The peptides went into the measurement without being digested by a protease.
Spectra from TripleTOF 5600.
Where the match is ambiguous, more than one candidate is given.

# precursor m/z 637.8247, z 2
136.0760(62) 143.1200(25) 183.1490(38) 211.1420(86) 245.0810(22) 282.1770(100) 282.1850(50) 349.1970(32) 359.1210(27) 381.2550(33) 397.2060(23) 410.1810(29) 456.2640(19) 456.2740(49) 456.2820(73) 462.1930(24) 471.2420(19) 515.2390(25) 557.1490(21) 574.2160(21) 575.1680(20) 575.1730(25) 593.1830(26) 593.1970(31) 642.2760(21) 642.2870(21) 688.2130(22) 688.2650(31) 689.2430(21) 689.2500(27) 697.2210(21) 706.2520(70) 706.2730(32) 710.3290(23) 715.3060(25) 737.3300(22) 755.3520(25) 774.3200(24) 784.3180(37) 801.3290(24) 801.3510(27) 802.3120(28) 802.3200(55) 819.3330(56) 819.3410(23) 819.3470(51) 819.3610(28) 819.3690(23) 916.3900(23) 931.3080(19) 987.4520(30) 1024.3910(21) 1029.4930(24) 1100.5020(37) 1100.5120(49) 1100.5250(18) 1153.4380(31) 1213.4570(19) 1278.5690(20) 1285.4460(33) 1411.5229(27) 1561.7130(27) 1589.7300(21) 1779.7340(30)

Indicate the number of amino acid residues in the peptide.
12 amino acid residues.

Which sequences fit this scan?
DENSM[+15.9949]LIPIAVG 0.99

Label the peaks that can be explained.
b2: 245.0810
b3: 359.1210
y5: 456.2820
b5-18: 575.1730
b5: 593.1830
b6-64: 642.2760
b6-18: 688.2650
b6-17: 689.2430
b6: 706.2730
b7-18: 801.3510
b7-17: 802.3200
b7: 819.3610
b8: 916.3900
b9: 1029.4930
b10: 1100.5250

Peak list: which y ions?
y5.

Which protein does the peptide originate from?
Lysosome-associated membrane glycoprotein 1 (LAMP1, P11279), residues 378 to 389.

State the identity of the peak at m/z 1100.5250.
You are looking at b10 at m/z 1100.5250, which corresponds to the first 10 residues (DENSMLIPIA), charge 1+.